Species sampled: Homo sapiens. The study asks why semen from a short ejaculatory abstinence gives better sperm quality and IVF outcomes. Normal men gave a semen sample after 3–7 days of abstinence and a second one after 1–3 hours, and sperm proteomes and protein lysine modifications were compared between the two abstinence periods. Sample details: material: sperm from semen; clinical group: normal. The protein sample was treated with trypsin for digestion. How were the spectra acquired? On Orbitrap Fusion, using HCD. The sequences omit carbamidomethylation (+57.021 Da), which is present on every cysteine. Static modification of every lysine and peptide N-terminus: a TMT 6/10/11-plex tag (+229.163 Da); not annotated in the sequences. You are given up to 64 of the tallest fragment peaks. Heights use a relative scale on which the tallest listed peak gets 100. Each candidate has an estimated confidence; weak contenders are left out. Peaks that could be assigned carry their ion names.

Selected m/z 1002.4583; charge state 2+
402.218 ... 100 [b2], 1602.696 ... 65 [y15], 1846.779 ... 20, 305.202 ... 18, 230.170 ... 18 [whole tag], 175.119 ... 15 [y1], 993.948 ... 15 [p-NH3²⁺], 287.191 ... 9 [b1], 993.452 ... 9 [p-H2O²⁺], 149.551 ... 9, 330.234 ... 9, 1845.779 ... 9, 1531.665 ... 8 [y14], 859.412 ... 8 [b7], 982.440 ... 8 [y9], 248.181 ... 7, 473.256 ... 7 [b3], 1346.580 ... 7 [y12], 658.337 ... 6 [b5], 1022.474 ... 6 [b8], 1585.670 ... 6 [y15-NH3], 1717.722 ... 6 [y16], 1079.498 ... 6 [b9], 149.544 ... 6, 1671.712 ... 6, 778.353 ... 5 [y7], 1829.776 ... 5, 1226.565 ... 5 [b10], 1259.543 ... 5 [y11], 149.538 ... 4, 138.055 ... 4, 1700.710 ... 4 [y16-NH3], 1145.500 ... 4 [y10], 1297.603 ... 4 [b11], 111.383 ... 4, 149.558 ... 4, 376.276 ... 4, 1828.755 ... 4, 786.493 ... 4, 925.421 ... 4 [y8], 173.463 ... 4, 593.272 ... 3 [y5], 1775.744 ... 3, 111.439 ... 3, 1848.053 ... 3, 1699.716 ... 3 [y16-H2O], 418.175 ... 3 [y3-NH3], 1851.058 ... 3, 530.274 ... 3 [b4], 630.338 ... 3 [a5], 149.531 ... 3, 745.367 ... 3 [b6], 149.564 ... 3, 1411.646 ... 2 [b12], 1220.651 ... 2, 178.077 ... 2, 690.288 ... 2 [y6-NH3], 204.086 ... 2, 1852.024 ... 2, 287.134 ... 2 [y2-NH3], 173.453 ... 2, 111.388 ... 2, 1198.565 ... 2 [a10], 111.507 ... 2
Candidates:
1. GN[+0.9840]AGQSNYGFANSAMER - 99%
Mods: deamidation on N2; Error: +0.7 ppm; Intensity explained: 70%; Bonds covered: 13 of 16; Protein match: Fatty acid synthase (FASN, P49327); Protein's organism: Homo sapiens; Precursor neutral mass: 2002.902 Da